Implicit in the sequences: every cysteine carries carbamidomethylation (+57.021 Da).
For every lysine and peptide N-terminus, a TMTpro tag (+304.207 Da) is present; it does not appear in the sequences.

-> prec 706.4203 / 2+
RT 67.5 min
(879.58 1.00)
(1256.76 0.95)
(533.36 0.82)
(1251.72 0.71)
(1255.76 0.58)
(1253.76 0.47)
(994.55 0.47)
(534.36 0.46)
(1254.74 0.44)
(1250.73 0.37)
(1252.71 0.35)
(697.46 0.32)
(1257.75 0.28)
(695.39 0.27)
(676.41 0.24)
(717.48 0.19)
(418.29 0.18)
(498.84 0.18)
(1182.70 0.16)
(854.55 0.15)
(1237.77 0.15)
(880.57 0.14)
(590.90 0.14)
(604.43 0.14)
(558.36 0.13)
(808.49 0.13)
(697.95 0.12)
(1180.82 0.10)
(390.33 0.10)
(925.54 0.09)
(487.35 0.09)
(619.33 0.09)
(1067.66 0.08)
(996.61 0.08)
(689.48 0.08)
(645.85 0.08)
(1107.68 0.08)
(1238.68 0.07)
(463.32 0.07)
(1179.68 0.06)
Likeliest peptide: LDALHAAALGR
P(correct): 0.99
Formula: C56[13C]7H107N17[15N]2O17 | Mass error: -0.5 ppm | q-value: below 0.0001 | Protein's organism: Streptomyces formicae | Measured neutral mass: 1410.826 Da | Stretches of unproven order: none
Annotation:
ion	m/z
a1	390.33
b1	418.29
b6(2+)	463.32
y5	487.35
b7(2+)	498.84
b2	533.36
y6	558.36
b9(2+)	590.90
b3	604.43
a4	689.48
y7	695.39
p-18(2+)	697.46
b4	717.48
y8	808.49
b5	854.55
y9	879.58
y9 iso1	880.57
b6	925.54
y10	994.55
b7	996.61
b8	1067.66
b9	1180.82
b10	1237.77
b10 iso1	1238.68

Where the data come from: Species of origin: Streptomyces formicae. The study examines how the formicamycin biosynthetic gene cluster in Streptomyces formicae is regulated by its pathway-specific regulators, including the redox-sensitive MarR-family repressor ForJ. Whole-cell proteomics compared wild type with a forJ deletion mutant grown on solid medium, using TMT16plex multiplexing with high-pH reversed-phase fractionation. Conditions of this sample: material: whole-cell biomass; medium: SFM agar; time: 5 days growth. Digestion of the proteins employed trypsin. MS/MS on Orbitrap Eclipse, fragmentation by CID. Fragment m/z values are accurate only to about 0.5.